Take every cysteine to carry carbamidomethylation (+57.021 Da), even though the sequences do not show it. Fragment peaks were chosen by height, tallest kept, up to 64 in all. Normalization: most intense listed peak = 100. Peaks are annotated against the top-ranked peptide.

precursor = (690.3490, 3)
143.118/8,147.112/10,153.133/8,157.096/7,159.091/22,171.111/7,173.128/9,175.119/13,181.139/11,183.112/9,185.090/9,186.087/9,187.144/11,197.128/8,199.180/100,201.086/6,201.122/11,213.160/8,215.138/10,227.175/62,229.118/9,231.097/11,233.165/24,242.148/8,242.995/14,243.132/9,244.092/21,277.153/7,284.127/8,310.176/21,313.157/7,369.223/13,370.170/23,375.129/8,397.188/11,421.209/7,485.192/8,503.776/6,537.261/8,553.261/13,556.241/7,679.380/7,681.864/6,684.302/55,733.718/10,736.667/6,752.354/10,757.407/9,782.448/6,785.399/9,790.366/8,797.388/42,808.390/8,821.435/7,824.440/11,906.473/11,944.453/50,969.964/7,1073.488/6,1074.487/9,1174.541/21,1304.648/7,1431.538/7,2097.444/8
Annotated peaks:
mz,ion
147.112,y1
157.096,PS-CO internal
185.090,PS internal
186.087,GQ internal
199.180,a2
201.122,ID-CO internal
227.175,b2
229.118,ID internal
231.097,TE internal
244.092,NE internal
310.176,y2
370.170,PSGQ internal
375.129,MNE internal
421.209,y3-H2O
553.261,y4
684.302,y5
797.388,y6
824.440,b8
944.453,y7
969.964,y17-NH3(2+)
1073.488,y8
1174.541,y9
Best hit: LIIDPSGQATEFIMNEYK [99%]
PTMs: none
Theoretical neutral mass: 2068.0187 Da
Precursor mass error: +3.1 ppm
Backbone bonds with an ion: 10 of 17
Protein match: Cytoplasmic dynein 1 heavy chain 1 (DYNC1H1, Q14204)
Position in protein: 3588-3605
Protein's organism: Homo sapiens
Neutral mass: 2068.025 Da
Order not fixed by the main ion series: I3-Q8, N15-E16

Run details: Source species: Homo sapiens. The sample: strain: HCA2-hTert; material: primary fibroblasts; genotype: ATG7 knockout; treatment: heavy SILAC labeling (13C6 Arg, 13C6 Lys); time: 4 days of labeling; medium: SILAC MEM with 15% dialyzed FBS; setting: confluent quiescent culture. Method used for fragmentation: HCD.